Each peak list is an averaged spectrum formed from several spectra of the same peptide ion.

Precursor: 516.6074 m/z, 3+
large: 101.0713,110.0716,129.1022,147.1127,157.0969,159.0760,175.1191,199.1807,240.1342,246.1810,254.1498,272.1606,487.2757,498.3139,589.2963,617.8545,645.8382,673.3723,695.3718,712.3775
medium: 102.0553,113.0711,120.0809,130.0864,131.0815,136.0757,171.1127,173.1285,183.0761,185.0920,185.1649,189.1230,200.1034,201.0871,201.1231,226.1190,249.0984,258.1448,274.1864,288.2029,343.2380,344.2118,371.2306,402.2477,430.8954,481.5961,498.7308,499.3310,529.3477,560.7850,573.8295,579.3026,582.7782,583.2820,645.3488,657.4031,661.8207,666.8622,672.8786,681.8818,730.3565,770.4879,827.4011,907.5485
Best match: GTVIGHRDGYGFLR
Est. probability: 99%
Alternative assignments: none
PTMs: none
Formula: C69H106N22O19
Explained intensity: 46%
From protein: Ribonuclease R (rnr, P21499)
Organism: Escherichia coli
Peak annotations:
immonium H: 110.0716
immonium F: 120.0809
a2: 131.0815
immonium Y: 136.0757
b2: 159.0760
int(IG): 171.1127
int(TV-28): 173.1285
y1: 175.1191
int(TV): 201.1231
b3-18: 240.1342
b3: 258.1448
y2: 288.2029
a4: 343.2380
b4: 371.2306
y11^3+: 430.8954
y9^2+: 560.7850
y10^2+: 589.2963
y11^2+: 645.8382
y12^2+: 695.3718
y6: 712.3775
y7: 827.4011

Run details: Source species: Escherichia coli. Fragmentation mode: HCD.